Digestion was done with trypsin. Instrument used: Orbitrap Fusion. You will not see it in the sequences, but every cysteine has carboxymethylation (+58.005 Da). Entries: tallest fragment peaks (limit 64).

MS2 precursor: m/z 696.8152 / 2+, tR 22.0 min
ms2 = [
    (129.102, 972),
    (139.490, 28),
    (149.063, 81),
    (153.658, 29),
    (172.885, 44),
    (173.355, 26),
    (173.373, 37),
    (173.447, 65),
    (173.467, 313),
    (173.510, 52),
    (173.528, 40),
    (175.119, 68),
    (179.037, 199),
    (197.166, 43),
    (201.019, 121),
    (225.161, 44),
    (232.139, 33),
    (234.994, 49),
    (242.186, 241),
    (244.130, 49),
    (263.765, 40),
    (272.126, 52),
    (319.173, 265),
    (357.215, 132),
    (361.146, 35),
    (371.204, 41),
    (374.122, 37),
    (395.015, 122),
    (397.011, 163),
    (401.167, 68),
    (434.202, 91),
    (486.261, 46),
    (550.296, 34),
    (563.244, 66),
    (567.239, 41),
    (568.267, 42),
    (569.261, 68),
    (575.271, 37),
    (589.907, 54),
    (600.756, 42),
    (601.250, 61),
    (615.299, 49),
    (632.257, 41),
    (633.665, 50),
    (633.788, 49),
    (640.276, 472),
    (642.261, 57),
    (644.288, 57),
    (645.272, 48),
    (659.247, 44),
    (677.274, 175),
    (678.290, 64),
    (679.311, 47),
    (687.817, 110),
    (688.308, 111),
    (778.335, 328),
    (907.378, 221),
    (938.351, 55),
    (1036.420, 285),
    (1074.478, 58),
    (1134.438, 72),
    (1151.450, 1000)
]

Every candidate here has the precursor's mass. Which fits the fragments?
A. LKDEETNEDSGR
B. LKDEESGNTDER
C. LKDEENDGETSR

A, peptide LKDEETNEDSGR. Matched b and y ions: 14 for A, 10 for B and 10 for C.

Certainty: 0.99
Assigned peaks:
175.119,y1
225.161,b2-NH3
232.139,y2
242.186,b2
244.130,internal-KD
319.173,y3
357.215,b3
374.122,internal-DEE
434.202,y4
486.261,b4
563.244,y5
600.756,b11-H2O^2
601.250,b11-NH3^2
615.299,b5
640.276,y11^2
687.817,p-H2O^2
688.308,p-NH3^2
778.335,y7
907.378,y8
1036.420,y9
1151.450,y10